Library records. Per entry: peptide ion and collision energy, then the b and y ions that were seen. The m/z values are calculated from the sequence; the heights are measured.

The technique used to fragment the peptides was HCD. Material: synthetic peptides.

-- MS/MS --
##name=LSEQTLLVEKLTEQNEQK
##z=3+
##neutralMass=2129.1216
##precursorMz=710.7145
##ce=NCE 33
#Mass|I(rel) [%]|annotation
147.113|30|y1
201.123|61|b2
275.171|32|y2
330.166|7|b3
404.214|10|y3
458.225|9|b4
518.257|27|y4
559.296|36|y9^2+
623.817|22|y10^2+
646.315|36|y5
672.356|16|b6
673.352|45|y11^2+
729.894|55|y12^2+
775.358|44|y6
786.436|40|y13^2+
836.959|50|y14^2+
876.406|100|y7
900.989|18|y15^2+
965.510|34|y16^2+
989.490|81|y8
1009.026|55|y17^2+
1117.585|47|y9
1141.646|5|b10
1246.627|70|y10
1345.696|50|y11
1458.780|26|y12
1571.864|6|y13
1672.912|5|y14

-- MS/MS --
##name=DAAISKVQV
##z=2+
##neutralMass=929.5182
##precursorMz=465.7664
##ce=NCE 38
#Mass|I(rel) [%]|annotation
118.086|6|y1
187.071|100|b2
246.145|11|y2
258.108|31|b3
343.198|2|b7^2+
345.213|6|y3
371.193|2|b4
458.225|1|b5
473.308|7|y4
560.340|25|y5
673.424|5|y6
685.388|2|b7
744.461|2|y7

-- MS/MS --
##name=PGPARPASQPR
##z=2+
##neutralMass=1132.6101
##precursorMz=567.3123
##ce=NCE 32
#Mass|I(rel) [%]|annotation
155.081|18|b2
175.119|17|y1
272.172|20|y2
479.272|29|b5
490.275|16|y9^2+
558.299|35|y5
655.352|100|y6
862.453|57|b9

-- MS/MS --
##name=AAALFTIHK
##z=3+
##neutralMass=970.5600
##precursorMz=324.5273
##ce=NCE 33
#Mass|I(rel) [%]|annotation
143.081|51|b2
147.113|14|y1
214.119|16|b3
249.655|1|y4^2+
284.172|100|y2
323.190|3|y5^2+
397.256|16|y3
498.303|32|y4
645.372|42|y5
758.456|6|y6
829.493|2|y7

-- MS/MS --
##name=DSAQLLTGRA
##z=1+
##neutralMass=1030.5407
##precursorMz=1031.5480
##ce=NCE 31
#Mass|I(rel) [%]|annotation
203.066|2|b2
246.156|3|y2
274.103|4|b3
303.178|4|y3
402.162|30|b4
404.225|5|y4
515.246|27|b5
517.309|4|y5
628.330|10|b6
630.393|5|y6
729.378|7|b7
758.452|4|y7
829.489|3|y8
916.521|100|y9

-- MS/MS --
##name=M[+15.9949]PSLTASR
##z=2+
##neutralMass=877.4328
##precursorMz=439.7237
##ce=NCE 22
#Mass|I(rel) [%]|annotation
175.119|7|y1
217.622|4|y4^2+
245.095|63|b2
262.151|31|y2
317.680|1|y6^2+
332.127|11|b3
333.188|47|y3
366.206|36|y7^2+
434.236|98|y4
445.212|10|b4
546.259|5|b5
547.320|38|y5
634.352|100|y6
704.328|1|b7
731.405|64|y7

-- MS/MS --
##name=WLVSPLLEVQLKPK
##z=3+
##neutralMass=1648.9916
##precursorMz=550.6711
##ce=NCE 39
#Mass|I(rel) [%]|annotation
147.113|22|y1
244.166|100|y2
300.171|38|b2
356.739|3|y6^2+
372.261|38|y3
399.239|7|b3
477.803|4|y8^2+
485.345|22|y4
486.271|12|b4
534.345|6|y9^2+
582.871|41|y10^2+
613.403|34|y5
626.387|20|y11^2+
696.408|12|b6
712.472|43|y6
841.514|51|y7
954.598|42|y8
1067.682|13|y9
1164.735|11|y10
1251.767|6|y11

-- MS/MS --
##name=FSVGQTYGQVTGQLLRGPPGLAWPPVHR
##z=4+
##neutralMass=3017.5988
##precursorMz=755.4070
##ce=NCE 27
#Mass|I(rel) [%]|annotation
175.119|8|y1
235.108|10|b2
303.180|72|y5^2+
396.219|12|y6^2+
431.738|2|y7^2+
508.299|24|y4
519.256|4|b5
605.352|100|y5
620.304|2|b6
642.354|5|y12^2+
720.405|4|y13^2+
746.087|5|y21^3+
776.947|4|y14^2+
783.367|2|b7
791.431|16|y6
800.441|6|y22^3+
834.124|7|y23^3+
862.468|9|y7
868.460|7|b16^2+
876.810|4|y24^3+
895.817|3|y25^3+
896.971|4|b17^2+
926.029|10|y17^2+
976.552|18|y18^2+
1022.534|11|b20^2+
1026.087|8|y19^2+
1067.516|4|b10
1079.076|5|b21^2+
1114.595|15|b22^2+
1118.627|4|y21^2+
1207.634|3|b23^2+

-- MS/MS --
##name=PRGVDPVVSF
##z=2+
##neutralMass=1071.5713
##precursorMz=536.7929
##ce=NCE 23
#Mass|I(rel) [%]|annotation
166.086|17|y1
253.118|89|y2
254.161|1|b2
263.143|1|b5^2+
311.669|5|b6^2+
352.187|15|y3
361.203|21|b7^2+
410.251|1|b4
410.737|41|b8^2+
454.253|35|b9^2+
525.278|22|b5
548.308|9|y5
622.331|5|b6
663.335|1|y6
721.399|69|b7
820.468|100|b8
907.500|11|b9

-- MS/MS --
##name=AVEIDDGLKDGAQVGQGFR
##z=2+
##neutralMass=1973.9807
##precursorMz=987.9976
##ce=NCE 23
#Mass|I(rel) [%]|annotation
171.113|21|b2
175.119|39|y1
300.155|41|b3
379.209|18|y3
564.289|55|y5
643.293|68|b6
663.357|29|y6
666.855|78|y13^2+
700.315|29|b7
724.368|100|y14^2+
781.882|22|y15^2+
791.416|27|y7
813.399|36|b8
838.424|83|y16^2+
902.945|49|y17^2+
919.474|92|y9
952.479|20|y18^2+
1034.501|74|y10
1056.521|46|b10
1162.596|40|y11
1332.702|61|y13
1411.706|26|b14

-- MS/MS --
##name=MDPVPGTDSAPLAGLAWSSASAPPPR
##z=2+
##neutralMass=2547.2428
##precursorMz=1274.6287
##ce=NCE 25
#Mass|I(rel) [%]|annotation
175.119|1|y1
247.075|2|b2
272.172|1|y2
344.127|14|b3
369.224|4|y3
443.196|15|b4
466.277|40|y4
537.314|4|y5
540.249|2|b5
597.270|1|b6
624.346|3|y6
695.383|2|y7
698.318|3|b7
782.416|4|y8
789.425|1|y16^2+
813.345|2|b8
824.944|1|y17^2+
869.448|8|y9
900.377|2|b9
971.414|13|b10
1053.534|100|y22^2+
1055.527|7|y10
1103.069|1|y23^2+
1126.564|7|y11
1151.595|15|y24^2+
1181.551|2|b12
1209.108|1|y25^2+
1239.648|1|y12
1252.588|4|b13
1296.670|9|y13
1309.609|1|b14
1367.707|4|y14
1422.693|2|b15
1480.791|1|y15
1577.844|21|y16
1648.881|2|y17
1679.810|1|b17
1735.913|3|y18
1766.842|1|b18
1850.940|1|y19
1951.987|1|y20

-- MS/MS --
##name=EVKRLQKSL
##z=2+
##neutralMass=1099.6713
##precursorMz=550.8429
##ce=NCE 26
#Mass|I(rel) [%]|annotation
219.134|18|y2
347.229|28|y3
436.787|21|y7^2+
441.780|100|b7^2+
485.296|80|b8^2+
486.322|47|y8^2+
626.398|14|b5
744.473|18|y6
754.457|26|b6
872.568|17|y7
882.552|23|b7

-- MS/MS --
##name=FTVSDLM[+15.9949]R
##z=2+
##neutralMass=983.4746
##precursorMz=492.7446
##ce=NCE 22
#Mass|I(rel) [%]|annotation
175.119|2|y1
249.123|54|b2
322.154|2|y2
348.192|2|b3
368.687|16|y6^2+
419.210|5|y7^2+
435.238|8|y3
550.265|13|y4
637.297|71|y5
663.335|1|b6
736.366|100|y6
837.413|18|y7